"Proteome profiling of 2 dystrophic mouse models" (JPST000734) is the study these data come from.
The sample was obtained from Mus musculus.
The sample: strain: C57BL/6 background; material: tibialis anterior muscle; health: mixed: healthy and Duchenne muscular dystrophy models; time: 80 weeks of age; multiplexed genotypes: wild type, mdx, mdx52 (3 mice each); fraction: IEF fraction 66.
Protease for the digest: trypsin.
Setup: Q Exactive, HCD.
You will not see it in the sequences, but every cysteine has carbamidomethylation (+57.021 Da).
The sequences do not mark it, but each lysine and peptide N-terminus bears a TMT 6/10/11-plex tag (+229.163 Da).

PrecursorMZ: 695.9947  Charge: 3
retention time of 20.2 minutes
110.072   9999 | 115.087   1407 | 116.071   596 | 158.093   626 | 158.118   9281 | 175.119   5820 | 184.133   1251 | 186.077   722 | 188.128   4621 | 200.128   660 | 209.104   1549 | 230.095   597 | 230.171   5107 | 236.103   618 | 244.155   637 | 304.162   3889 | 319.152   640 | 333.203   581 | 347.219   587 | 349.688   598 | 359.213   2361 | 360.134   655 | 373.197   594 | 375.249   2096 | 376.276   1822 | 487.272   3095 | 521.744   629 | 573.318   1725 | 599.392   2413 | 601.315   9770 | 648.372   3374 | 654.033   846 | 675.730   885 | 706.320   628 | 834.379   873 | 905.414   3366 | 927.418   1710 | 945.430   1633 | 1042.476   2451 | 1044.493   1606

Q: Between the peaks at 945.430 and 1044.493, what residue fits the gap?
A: It works out to 99.063, which fits valine (V) (residue mass 99.068).

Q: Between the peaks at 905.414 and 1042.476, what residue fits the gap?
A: Difference 137.062, in line with histidine (H) (residue mass 137.059).

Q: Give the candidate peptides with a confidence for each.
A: EQNPCSVHAQCIEER
Confidence in the match: confident, 99%

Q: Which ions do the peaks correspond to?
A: imm(H) = 110.072, b3 = 601.315, y1 = 175.119, cleaved tag = 230.171, y2 = 304.162, y7 = 905.414, b2 = 487.272, y8 = 1042.476, b1 = 359.213, a3 = 573.318, b6-H2O = 927.418, b6 = 945.430, b7 = 1044.493, HA internal = 209.104, y6 = 834.379, AQC internal = 360.134, y8 2+ = 521.744, y5 = 706.320, y1-NH3 = 158.093

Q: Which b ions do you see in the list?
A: b1, b2, b3, b6 and b7.